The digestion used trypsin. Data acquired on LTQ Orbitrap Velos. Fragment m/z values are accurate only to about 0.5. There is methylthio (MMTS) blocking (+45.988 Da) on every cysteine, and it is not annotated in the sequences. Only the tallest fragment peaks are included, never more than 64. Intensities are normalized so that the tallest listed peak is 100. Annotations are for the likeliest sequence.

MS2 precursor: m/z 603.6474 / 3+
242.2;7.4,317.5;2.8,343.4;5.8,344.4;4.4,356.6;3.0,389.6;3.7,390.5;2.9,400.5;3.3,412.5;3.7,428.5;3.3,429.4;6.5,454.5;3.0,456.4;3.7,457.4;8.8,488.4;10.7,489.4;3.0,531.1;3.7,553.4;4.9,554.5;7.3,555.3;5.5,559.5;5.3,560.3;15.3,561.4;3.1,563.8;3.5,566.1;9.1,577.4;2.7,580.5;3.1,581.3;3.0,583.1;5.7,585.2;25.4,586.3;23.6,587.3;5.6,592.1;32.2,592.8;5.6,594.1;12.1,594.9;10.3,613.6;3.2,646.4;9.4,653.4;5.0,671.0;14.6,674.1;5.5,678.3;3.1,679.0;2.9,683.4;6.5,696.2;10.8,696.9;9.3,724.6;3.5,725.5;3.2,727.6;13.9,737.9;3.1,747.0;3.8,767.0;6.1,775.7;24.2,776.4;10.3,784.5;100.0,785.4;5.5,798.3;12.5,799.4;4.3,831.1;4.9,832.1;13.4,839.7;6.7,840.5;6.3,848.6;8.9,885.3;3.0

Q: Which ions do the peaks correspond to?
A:
  566.1 y15^3
  671.0 y12^2
  683.4 y6
  727.6 y13^2
  775.7 b14^2 or y14-H2O^2
  784.5 y14^2
  798.3 y7
  799.4 y7 13C
  832.1 b15^2
  848.6 y15^2

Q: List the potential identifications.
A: LQNLKGNNEDQTHGIK
Est. probability: 0.99